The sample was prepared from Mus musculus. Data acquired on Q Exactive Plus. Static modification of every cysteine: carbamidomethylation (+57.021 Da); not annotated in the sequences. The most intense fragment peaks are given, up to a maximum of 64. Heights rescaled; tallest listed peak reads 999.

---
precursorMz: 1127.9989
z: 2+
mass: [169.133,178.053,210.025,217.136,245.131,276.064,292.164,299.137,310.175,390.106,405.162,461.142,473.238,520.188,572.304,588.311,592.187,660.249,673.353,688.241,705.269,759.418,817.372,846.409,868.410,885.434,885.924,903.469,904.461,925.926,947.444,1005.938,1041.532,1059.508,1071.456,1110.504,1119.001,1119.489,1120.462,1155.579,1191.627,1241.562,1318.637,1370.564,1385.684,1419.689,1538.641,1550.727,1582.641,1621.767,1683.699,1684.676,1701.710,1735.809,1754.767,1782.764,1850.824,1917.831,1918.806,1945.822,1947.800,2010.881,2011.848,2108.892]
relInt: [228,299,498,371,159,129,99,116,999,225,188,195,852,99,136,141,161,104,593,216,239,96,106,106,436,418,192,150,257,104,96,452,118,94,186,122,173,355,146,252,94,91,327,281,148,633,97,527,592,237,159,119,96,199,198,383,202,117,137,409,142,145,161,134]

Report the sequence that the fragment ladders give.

The neutral mass is 2253.983 Da for the 2+ precursor at m/z 1127.9989.

We read the y series from the C-terminus, starting from water plus a proton (19.018):
y2 310.175: +291.157 = a gap (could be K + Y, in either order)
y3 473.238: +163.063 = Y
y4 572.304: +99.066 = V
y5 673.353: +101.049 = T
y7 885.434: +212.081 = a gap (could be D + P, in either order)
y8 1041.532: +156.098 = R
y9 1155.579: +114.047 = N
y10 1318.637: +163.058 = Y
y11 1419.689: +101.052 = T
y12 1550.727: +131.038 = M
y13 1621.767: +71.040 = A
y14 1735.809: +114.042 = N
y15 1850.824: +115.015 = D
Spacing between the final y ion and MH+: 404.17 = a gap of unknown composition

Here is the b series, read from the N-terminus and starting from a proton (1.007):
b2 245.131: +244.124 = a gap (could be F + P, or L/I + M, in either order)
b3 405.162: +160.031 = C(+57.02)
b4 520.188: +115.026 = D
b6 705.269: +185.081 = a gap (could be A + N, or G + Q, in either order)
b? 1370.564: +665.295 = a gap of unknown composition
b? 1582.641: +212.077 = a gap (could be D + P, in either order)
b? 1683.699: +101.058 = T
b? 1782.764: +99.065 = V
b? 1945.822: +163.058 = Y
b? 2108.892: +163.070 = Y
Mass difference, last b ion to MH+ minus H2O: 128.09 = K

From these steps alone: [gap 244.124]CDNAMTYNR[gap 212.077]TVYYK.

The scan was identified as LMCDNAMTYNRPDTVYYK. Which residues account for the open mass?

The gap of 244.124 is LM, calculated 244.125.
The gap of 212.077 is PD, calculated 212.080.
Total: 2253.986 Da calculated, 2253.983 Da from the precursor.

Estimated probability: 99%
Assignments: 217.136 (a2), 245.131 (b2), 276.064 (int(CD)), 292.164 (y2-H2O), 310.175 (y2), 390.106 (int(CDN)), 405.162 (b3), 461.142 (int(CDNA)), 473.238 (y3), 520.188 (b4), 572.304 (y4), 673.353 (y5), 688.241 (b6-NH3), 705.269 (b6), 868.410 (y14^2), 885.434 (y7), 925.926 (y15^2), 1005.938 (y16^2), 1041.532 (y8), 1071.456 (y17^2), 1119.001 (prec-H2O^2), 1119.489 (prec-NH3^2), 1155.579 (y9), 1318.637 (y10), 1370.564 (b11), 1419.689 (y11), 1550.727 (y12), 1582.641 (b13), 1621.767 (y13), 1683.699 (b14), 1684.676 (b14 isotope), 1735.809 (y14), 1754.767 (a15), 1782.764 (b15), 1850.824 (y15), 1917.831 (a16), 1918.806 (a16 isotope), 1945.822 (b16), 2010.881 (y16), 2108.892 (b17)